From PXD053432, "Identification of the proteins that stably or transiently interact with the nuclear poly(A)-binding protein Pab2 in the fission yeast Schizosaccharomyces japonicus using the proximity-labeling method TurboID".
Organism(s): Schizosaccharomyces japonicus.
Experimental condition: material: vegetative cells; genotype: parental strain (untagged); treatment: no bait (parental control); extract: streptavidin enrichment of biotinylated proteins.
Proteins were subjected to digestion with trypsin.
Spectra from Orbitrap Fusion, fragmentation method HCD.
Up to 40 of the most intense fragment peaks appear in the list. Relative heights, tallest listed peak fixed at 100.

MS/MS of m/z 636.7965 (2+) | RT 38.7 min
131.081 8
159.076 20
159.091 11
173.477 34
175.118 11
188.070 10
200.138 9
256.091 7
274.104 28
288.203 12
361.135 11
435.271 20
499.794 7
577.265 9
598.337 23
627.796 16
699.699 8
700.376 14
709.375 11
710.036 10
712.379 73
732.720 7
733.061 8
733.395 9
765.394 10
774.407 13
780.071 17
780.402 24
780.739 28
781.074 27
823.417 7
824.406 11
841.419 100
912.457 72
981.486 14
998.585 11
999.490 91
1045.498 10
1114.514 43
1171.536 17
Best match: TGDSAENYFLR
Reliability: near certain, 99%
Modified residues: none; Molecular formula: C55H81N15O20; Theoretical neutral mass: 1271.5782 Da; Intensity explained: 67%; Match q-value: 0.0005; Protein: GTP cyclohydrolase II (urg1, B6K7J7); Measured neutral mass: 1271.578 Da; Residues the ladder does not order: none
Fragment assignments: 131.081 a2 | 159.076 b2 | 175.118 y1 | 256.091 b3-18 | 274.104 b3 | 288.203 y2 | 361.135 b4 | 435.271 y3 | 577.265 y10-18^2 | 598.337 y4 | 627.796 p-18^2 | 712.379 y5 | 823.417 y6-18 | 841.419 y6 | 912.457 y7 | 981.486 y8-18 | 999.490 y8 | 1114.514 y9 | 1171.536 y10